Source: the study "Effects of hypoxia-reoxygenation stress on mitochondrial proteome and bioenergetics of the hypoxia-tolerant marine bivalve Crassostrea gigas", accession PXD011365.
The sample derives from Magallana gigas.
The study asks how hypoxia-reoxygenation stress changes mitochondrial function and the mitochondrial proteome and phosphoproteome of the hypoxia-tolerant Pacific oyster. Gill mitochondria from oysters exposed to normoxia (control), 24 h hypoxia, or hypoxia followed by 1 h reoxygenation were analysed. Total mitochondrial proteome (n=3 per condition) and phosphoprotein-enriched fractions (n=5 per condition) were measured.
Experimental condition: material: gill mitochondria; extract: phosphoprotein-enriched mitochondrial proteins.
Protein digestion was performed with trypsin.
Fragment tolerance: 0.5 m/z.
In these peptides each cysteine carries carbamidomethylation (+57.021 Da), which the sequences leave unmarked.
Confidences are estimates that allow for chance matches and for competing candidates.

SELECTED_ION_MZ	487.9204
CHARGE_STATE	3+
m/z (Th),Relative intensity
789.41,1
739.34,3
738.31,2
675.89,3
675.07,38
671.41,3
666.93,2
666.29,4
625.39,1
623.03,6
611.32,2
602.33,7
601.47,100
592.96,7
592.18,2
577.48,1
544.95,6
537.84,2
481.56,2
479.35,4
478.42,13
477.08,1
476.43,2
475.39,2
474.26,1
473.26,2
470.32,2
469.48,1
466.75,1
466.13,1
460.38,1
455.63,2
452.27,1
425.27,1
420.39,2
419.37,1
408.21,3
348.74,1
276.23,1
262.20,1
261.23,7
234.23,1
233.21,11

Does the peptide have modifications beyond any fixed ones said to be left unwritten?
No.

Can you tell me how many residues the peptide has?
12 residues in total.

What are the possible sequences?
IFINHVDQYQGK
Certainty: very high, 98%
Runners-up: none

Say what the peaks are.
y10++ (601.47); y11++ (675.07); y4-NH3 or y8-H2O++ (478.42); a2 (233.21); b2 (261.23); y9++ (544.95); y6 (738.31); b4-H2O (470.32)

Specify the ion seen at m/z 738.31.
mz=738.31; ion=y6; description=the last 6 residues (DQYQGK), charge 1+

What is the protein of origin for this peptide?
Putative adenylate kinase 7 (CGI_10017168, K1QJQ6), residues 14 to 25; it is shared, with other genes numbering 1.

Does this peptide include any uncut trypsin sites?
The peptide contains none.